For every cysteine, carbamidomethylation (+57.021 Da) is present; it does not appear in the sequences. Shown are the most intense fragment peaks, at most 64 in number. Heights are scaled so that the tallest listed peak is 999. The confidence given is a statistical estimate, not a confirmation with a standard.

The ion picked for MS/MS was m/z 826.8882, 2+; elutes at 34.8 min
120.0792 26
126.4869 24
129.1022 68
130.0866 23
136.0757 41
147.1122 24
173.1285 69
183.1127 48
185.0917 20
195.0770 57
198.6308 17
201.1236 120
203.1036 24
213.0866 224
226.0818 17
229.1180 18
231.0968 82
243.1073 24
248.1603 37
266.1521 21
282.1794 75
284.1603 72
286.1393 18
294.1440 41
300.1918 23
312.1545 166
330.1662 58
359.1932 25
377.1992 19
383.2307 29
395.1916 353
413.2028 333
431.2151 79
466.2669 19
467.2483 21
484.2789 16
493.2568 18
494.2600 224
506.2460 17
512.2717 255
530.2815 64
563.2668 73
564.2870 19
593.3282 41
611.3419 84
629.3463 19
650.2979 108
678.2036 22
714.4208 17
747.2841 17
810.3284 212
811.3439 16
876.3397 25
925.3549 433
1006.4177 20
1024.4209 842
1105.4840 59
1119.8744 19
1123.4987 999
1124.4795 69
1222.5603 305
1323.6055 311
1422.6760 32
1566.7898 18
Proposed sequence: ETVTVVVDCSGEETK
Confidence: secure
Competing matches: none close
Modified residues: only the fixed ones
Precursor error: +0.5 ppm
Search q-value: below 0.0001
Source protein: Ribosomal RNA-processing protein 43 (SMACR_02888, A0A8S8ZH46)
Protein positions: 307-321
Precursor neutral mass: 1651.762 Da
Annotated peaks: 129.1022 y1-H2O; 130.0866 y1-NH3; 147.1122 y1; 173.1285 internal-TV-CO; 183.1127 internal-TV-H2O; 201.1236 internal-TV; 203.1036 a2; 213.0866 b2-H2O; 231.0968 b2; 248.1603 y2; 282.1794 internal-VTV-H2O; 300.1918 internal-VTV; 312.1545 b3-H2O; 330.1662 b3; 359.1932 y3-H2O; 377.1992 y3; 413.2028 b4-H2O; 431.2151 b4; 506.2460 y4; 512.2717 b5-H2O; 530.2815 b5; 563.2668 y5; 611.3419 b6-H2O; 629.3463 b6; 650.2979 y6; 810.3284 y7; 925.3549 y8; 1006.4177 y9-H2O; 1024.4209 y9; 1105.4840 y10-H2O; 1123.4987 y10; 1222.5603 y11; 1323.6055 y12; 1422.6760 y13

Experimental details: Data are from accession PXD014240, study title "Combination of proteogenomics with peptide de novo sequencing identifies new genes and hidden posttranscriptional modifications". Source organism: Sordaria macrospora. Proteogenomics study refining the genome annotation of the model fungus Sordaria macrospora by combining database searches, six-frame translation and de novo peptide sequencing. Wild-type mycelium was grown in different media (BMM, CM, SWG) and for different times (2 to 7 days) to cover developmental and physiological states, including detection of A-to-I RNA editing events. The sample: strain: R19027 (wild type); genotype: wild type; genome: PRJNA391581; material: mycelium; time: 7 days; medium: BMM liquid medium; method: trypsin digestion, pH 8. Digested with trypsin.